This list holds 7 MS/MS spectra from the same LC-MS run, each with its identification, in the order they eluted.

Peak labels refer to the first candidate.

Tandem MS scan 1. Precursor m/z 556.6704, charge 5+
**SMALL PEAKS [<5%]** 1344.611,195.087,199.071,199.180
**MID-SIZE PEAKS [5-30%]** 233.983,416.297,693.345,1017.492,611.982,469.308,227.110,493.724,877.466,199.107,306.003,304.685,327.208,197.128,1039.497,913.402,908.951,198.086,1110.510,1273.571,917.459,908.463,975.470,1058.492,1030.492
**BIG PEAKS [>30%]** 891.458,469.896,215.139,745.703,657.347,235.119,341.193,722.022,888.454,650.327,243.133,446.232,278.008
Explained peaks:
y(5): 657.347
y(7) +PH: 891.458
y(7) 2+: 446.232
y(16) 2+: 917.459
y(16) 3+: 611.982
y(17) 3+ +D: 650.327
y(19) 3+ +SQ: 722.022
y(20) 3+ +A: 745.703
b(2) +LE: 243.133
b(14): 1344.611
b(22) 2+: 1110.510
y(16)-H2O 2+: 908.463
y(16)-NH3 2+: 908.951
y(18)-NH3 2+: 1030.492
a(2): 215.139
internal-VP: 197.128
internal-PH: 235.119
Interpretation: LEGGGMASQDQGGRVPNPHPHPHFTR, probable
Mods: none; Elemental formula: C118H179N41O36S; Monoisotopic mass: 2778.3157 Da; Residues the ladder does not order: L1-E2, G3-M6, S8-Q9, Q11-R14, V15-H19, P20-H21, H23-R26

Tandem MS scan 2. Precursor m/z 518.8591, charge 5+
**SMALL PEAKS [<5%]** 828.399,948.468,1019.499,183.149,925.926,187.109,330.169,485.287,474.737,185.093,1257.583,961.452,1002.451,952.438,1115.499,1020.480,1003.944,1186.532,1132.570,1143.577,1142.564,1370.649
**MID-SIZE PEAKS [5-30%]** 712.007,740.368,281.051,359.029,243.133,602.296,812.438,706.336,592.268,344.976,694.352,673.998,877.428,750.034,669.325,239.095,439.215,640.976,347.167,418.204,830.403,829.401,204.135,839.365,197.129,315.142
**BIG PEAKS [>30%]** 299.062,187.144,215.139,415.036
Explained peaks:
y(5): 669.325
y(6) +A: 740.368
y(7) +H: 877.428
y(7) 2+: 439.215
y(8) +A: 948.468
y(8) 2+: 474.737
y(9) +A: 1019.499
y(10) +L: 1132.570
y(15) 3+: 602.296
y(18) 3+ +DVD: 712.007
b(2) +LE: 243.133
a(2): 215.139
Interpretation: LETLDVDTRDHYLAAHAEQQHK, probable
Mods: none; Elemental formula: C111H172N34O38; Monoisotopic mass: 2589.2572 Da; Residues the ladder does not order: L1-E2, T3-L4, D5-D7, T8-Y12, E18-K22

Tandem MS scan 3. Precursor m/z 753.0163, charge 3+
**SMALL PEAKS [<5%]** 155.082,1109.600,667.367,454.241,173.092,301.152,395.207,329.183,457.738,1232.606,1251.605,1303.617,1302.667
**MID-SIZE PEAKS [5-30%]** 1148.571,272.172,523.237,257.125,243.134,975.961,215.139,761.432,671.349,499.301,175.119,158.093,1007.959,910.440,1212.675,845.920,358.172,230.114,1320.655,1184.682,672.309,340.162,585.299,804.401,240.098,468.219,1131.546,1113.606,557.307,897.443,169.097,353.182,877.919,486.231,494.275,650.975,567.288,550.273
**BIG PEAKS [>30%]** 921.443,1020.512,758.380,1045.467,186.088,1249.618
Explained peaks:
y(1) +R: 175.119
y(7) 2+: 457.738
y(13) 2+: 804.401
y(14) 2+ +M[Oxidation]: 877.919
y(16) 2+ +ME: 1007.959
y(16) 3+: 672.309
b(2) +LE: 243.134
y(1)-NH3: 158.093
y(7)-NH3: 897.443
y(14)-CH4SO 2+: 845.920
y(16)-CH4SO 2+: 975.961
a(2): 215.139
Interpretation: LEMEM[Oxidation]EAARHEHQVMLMR, probable
Mods: oxidation on M5; Elemental formula: C92H153N29O29S4; Monoisotopic mass: 2256.0272 Da; Residues the ladder does not order: L1-E2, M3-E4, E6-E11, H12-M17
Likely also present: NAATQVYSGDNIPR/2 at m/z 753.37, with b(2) 186.088, b(3) 257.125, y(2) 272.172, b(4) 358.172, b(5) 486.231, y(4) 499.301, b(6) 585.299, y(6) 671.349, y(7) 758.380, y(8) 921.443, y(9) 1020.512, y(10) 1148.571, y(11) 1249.618, y(12) 1320.655

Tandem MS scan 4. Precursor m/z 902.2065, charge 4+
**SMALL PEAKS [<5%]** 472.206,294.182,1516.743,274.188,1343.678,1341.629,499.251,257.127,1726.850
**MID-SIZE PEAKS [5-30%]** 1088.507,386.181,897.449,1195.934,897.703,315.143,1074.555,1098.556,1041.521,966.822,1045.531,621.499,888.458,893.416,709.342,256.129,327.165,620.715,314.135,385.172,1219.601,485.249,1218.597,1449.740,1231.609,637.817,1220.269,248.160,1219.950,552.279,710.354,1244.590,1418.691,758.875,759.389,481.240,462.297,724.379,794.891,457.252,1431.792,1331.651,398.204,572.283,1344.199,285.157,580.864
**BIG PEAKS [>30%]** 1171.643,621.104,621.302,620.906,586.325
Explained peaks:
y(2) +TK: 248.160
y(4) +TL: 462.297
y(11): 1171.643
y(11) 2+: 586.325
y(13) +FL: 1431.792
y(16) 2+ +SQE: 888.458
y(19) 2+ +AQD: 1045.531
y(24) 2+: 1343.678
b(3) +GAW: 315.143
b(4) +A: 386.181
b(5) +V: 485.249
b(6) +S: 572.283
b(7) +H: 709.342
b(12) 2+: 637.817
b(14) +IE: 1516.743
b(14) 2+: 758.875
a(5): 457.252
precursor-H2O 4+: 897.703
Interpretation: GAWAVSHPNPKEIEAQDSQEFLPVAGNRDTLTK, probable
Mods: none; Elemental formula: C158H245N45O52; Monoisotopic mass: 3604.7910 Da; Residues the ladder does not order: G1-W3, P8-N9, P10-E12, I13-E14, A15-D17, S18-E20, F21-L22, P23-D29, T30-L31, T32-K33

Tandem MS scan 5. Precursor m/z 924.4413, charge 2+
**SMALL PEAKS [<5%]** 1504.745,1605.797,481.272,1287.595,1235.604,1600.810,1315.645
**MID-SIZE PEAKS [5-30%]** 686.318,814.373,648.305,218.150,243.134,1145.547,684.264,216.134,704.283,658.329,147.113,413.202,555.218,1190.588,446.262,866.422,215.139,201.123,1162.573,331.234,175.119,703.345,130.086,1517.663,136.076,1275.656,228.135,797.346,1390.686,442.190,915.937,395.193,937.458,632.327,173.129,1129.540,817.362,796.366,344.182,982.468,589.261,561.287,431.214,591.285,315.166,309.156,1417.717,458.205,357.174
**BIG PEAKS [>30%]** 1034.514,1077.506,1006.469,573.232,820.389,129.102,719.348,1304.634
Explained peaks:
y(1) +K: 147.113
y(2) +A: 218.150
y(3) +I: 331.234
y(4) +D: 446.262
y(5) +D: 561.287
y(6) +A: 632.327
y(7) +S: 719.348
y(8) +F: 866.422
y(9) +A: 937.458
y(10) +P: 1034.514
y(11) +Q: 1162.573
y(12) +I: 1275.656
y(13) +D: 1390.686
y(15) +SK: 1605.797
b(4): 458.205
b(5) +D: 573.232
b(6) +I: 686.318
b(7) +Q: 814.373
b(9) +PA: 982.468
b(10) +F: 1129.540
b(12) +SA: 1287.595
b(14) +DD: 1517.663
y(1)-H2O: 129.102
y(1)-NH3: 130.086
y(2)-NH3: 201.123
y(11)-NH3: 1145.547
b(5)-H2O: 555.218
b(7)-H2O: 796.366
b(7)-NH3: 797.346
precursor-NH3 2+: 915.937
internal-SK: 216.134
internal-DIQ: 357.174
internal-PAFSAD: 589.261
Interpretation: [Gln->pyro-Glu]-QMSKDIQPAFSADDIAK, probable
Mods: cyclisation to pyroglutamate on the N-terminus; Elemental formula: C80H126N20O28S; Monoisotopic mass: 1846.8771 Da; Residues the ladder does not order: Q1-M2, S3-K4

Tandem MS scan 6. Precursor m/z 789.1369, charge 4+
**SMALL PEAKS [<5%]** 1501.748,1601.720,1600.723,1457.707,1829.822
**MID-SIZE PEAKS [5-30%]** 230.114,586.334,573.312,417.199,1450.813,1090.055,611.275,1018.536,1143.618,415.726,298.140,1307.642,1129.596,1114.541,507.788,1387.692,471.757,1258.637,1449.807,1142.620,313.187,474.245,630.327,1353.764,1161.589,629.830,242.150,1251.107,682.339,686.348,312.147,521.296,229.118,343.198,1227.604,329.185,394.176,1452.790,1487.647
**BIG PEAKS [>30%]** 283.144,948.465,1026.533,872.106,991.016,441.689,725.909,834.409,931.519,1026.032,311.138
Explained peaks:
y(4): 474.245
y(5) +V: 573.312
y(7) 2+ +KE: 415.726
y(9) 2+ +LA: 507.788
y(10) +D: 1129.596
y(11) +E: 1258.637
y(11) 2+: 629.830
y(12) +E: 1387.692
y(22) 2+: 1251.107
y(22) 3+: 834.409
y(23) 2+ +L: 1307.642
y(23) 3+: 872.106
y(24) 4+ +Q: 686.348
b(2) +FY: 311.138
b(16) 2+: 948.465
b(3)-H2O: 394.176
a(2): 283.144
internal-LD: 229.118
internal-TQ: 230.114
internal-QL: 242.150
internal-AKE: 329.185
internal-TQL: 343.198
y(11) 2+ iso1: 630.327
Interpretation: FYTQLDAAQMRNDVIEEDLAKEVQNGR, probable
Mods: none; Elemental formula: C134H213N39O47S; Monoisotopic mass: 3152.5197 Da; Residues the ladder does not order: F1-Y2, D6-I15, L19-A20, K21-E22, Q24-R27

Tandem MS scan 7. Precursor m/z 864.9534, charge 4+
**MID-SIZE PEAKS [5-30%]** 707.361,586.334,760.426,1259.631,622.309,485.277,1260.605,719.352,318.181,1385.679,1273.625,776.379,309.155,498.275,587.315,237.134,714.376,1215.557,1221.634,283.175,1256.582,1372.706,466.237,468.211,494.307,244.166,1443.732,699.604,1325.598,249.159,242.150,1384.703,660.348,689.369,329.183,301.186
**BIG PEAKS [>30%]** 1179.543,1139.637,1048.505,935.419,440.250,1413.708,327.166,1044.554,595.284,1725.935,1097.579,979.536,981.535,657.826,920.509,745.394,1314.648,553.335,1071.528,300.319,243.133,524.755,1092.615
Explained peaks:
y(4): 498.275
y(9): 981.535
y(11) +YD: 1259.631
y(12) +L: 1372.706
y(13) +A: 1443.732
y(16) +PGK: 1725.935
y(21) 2+: 1139.637
b(3) +SQI: 329.183
b(4) +H: 466.237
b(5) +E: 595.284
b(8) +PEN: 935.419
b(8) 2+: 468.211
b(9) +L: 1048.505
b(9) 2+: 524.755
b(10) +M: 1179.543
a(3): 301.186
internal-PGK: 283.175
internal-PTQ-H2O: 309.155
internal-PTQ: 327.166
internal-PTQI: 440.250
internal-PTQII: 553.335
Interpretation: SQIHEPENLMPTQIIPGKALYDVGDIVHSVR, probable
Mods: none; Elemental formula: C153H246N42O47S; Monoisotopic mass: 3455.7871 Da; Residues the ladder does not order: S1-I3, P6-N8, P11-I15, P16-K18, Y21-D22, V23-V27, H28-R31

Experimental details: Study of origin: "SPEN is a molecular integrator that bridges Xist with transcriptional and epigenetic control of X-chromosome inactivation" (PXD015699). The sample was prepared from Mus musculus. Conditions of this sample: material: nuclear extract; extract: GFP-trap immunoprecipitate. Protease used: trypsin. MS/MS on Q Exactive HF-X, fragmentation by HCD.